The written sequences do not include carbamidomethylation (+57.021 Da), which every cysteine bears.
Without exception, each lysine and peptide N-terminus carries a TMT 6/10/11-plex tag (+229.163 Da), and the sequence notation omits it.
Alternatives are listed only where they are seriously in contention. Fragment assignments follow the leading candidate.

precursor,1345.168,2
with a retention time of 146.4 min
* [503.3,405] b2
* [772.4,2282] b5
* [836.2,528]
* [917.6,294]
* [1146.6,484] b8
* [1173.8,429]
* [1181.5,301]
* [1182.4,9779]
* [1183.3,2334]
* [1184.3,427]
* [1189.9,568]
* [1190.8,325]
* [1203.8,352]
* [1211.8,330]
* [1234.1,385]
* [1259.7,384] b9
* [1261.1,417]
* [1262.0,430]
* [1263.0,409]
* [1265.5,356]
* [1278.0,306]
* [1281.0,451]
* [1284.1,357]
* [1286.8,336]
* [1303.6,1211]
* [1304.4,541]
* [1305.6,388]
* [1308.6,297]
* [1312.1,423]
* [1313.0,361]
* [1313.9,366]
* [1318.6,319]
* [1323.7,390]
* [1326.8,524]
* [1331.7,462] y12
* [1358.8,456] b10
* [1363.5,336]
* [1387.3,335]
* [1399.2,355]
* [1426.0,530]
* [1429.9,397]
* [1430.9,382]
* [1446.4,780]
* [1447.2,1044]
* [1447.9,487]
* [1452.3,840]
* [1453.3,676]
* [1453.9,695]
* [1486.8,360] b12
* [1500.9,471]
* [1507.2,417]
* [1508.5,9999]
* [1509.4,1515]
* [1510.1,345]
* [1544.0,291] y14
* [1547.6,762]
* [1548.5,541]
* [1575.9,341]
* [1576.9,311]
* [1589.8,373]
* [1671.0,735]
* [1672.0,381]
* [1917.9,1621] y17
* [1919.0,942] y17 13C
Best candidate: CLPGDPNYLVGANCVSVLIDHF
Confidence: good, 90%
PTMs: only the fixed ones
Calculated monoisotopic mass: 2688.3243 Da
Matched intensity: 14%
Bonds covered: 6 of 21
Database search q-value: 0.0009
Protein's organism: Homo sapiens
Measured neutral mass: 2688.321 Da
Order taken from the database: C1-L2, P3-D5, P6-Y8, G11-A12, N13-F22

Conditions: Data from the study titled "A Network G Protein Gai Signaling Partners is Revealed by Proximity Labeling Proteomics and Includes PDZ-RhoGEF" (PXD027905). Sample source (organism): Homo sapiens. Peptides were generated by digestion with trypsin. Recorded with CID fragmentation (instrument: Orbitrap Fusion). Low-resolution MS/MS; allow 0.5 m/z on fragment masses.